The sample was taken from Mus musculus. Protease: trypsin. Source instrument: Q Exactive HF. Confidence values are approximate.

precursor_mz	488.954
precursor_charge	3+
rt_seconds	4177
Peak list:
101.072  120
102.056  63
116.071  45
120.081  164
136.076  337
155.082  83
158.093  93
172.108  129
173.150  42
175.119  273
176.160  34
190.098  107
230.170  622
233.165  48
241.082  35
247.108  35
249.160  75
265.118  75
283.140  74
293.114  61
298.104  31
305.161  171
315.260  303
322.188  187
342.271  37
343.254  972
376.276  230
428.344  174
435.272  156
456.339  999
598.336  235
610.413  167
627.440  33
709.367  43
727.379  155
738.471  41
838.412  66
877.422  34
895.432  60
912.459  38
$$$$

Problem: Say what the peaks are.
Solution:
101.072: imm. Q
102.056: imm. E
120.081: imm. F
136.076: imm. Y
155.082: internal PG
158.093: y_1-NH3
175.119: y_1
230.170: tag ion
265.118: internal EY-CO
283.140: internal PGQ
293.114: internal EY
305.161: y_2-NH3
315.260: a_1
322.188: y_2
343.254: b_1
428.344: a_2
435.272: y_3
456.339: b_2
598.336: y_4
610.413: b_4
709.367: y_5-H2O
727.379: y_5
738.471: b_5
838.412: y_6-NH3
895.432: y_7-NH3
912.459: y_7

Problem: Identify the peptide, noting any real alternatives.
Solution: [+229.1629]-LIPGQEYIFR
Probability: 0.99

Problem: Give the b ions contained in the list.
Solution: b1, b2, b4 and b5.